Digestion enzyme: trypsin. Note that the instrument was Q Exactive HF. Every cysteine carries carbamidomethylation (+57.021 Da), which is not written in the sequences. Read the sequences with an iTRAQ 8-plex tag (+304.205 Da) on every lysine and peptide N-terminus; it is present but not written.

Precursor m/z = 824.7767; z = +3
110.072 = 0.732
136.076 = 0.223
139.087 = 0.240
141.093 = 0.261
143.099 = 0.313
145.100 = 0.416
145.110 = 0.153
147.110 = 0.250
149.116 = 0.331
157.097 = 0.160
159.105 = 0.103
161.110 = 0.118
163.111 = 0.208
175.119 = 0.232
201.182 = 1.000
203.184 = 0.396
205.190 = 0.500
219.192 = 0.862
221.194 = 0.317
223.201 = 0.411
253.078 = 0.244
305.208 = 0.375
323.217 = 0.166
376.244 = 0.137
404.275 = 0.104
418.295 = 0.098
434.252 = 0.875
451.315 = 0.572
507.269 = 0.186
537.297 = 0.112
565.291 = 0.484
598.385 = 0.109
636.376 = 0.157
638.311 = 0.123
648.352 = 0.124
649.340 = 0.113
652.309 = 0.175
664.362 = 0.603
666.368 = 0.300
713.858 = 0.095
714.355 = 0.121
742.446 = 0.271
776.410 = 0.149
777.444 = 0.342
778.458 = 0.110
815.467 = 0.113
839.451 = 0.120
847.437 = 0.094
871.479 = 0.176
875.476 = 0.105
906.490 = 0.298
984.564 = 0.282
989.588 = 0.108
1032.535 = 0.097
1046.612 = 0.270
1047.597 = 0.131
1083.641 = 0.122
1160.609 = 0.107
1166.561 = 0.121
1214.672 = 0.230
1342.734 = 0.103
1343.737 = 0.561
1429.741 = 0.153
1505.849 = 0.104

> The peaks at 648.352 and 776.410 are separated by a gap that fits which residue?
Between the peaks lies a gap of 128.058, matching glutamine (Q), for which the residue mass is 128.059.

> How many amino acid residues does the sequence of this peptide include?
Its length is 20 residues.

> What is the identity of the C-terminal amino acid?
The residue is arginine (R).

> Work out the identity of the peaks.
y1 (175.119); y6 (666.368); y9 (989.588); y10 (1046.612); b1 (434.252); b3 (648.352); b4 (776.410); b5 (875.476); b8 (1160.609); b9 2+ (649.340); b10 2+ (713.858); b13 2+ (847.437); imm(H) (110.072); b10 2+ iso1 (714.355)

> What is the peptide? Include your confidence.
{"EVDQVIGDHEGPLLPSHLGR": "99%"}

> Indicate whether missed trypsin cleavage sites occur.
Zero missed sites.

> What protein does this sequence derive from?
Cytochrome P450 (C7M84_001344, A0A3R7PA87), residues 362 to 381.

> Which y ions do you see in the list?
y1, y6, y9 and y10.

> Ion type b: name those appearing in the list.
b1, b3, b4, b5, b8, b9, b10 and b13.